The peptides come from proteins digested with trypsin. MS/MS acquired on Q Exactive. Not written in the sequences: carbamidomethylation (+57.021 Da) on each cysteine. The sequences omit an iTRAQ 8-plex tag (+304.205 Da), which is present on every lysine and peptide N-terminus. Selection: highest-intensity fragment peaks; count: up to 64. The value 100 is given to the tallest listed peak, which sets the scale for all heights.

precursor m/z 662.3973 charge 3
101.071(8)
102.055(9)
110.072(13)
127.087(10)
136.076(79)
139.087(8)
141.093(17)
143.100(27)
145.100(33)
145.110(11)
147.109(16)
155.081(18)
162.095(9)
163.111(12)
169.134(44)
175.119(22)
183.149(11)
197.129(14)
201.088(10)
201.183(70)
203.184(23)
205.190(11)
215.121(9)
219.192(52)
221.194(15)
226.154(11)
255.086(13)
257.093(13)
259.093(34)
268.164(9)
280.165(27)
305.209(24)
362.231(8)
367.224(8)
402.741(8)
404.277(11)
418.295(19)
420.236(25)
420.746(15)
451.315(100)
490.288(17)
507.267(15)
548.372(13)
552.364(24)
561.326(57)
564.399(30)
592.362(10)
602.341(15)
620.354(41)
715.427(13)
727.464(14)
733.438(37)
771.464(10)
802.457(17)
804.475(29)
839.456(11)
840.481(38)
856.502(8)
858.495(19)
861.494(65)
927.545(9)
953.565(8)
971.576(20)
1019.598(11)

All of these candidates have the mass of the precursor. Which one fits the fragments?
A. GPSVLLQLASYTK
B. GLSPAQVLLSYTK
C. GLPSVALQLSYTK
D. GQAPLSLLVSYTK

GQAPLSLLVSYTK, labeled D.

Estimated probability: 99%
Identified fragments: 101.071 = imm Q; 136.076 = imm Y; 305.209 = intact tag; 362.231 = b1; 451.315 = y1; 490.288 = b2; 552.364 = y2; 561.326 = b3; 715.427 = y3; 771.464 = b5; 802.457 = y4; 840.481 = b6-H2O; 858.495 = b6; 953.565 = b7-H2O; 971.576 = b7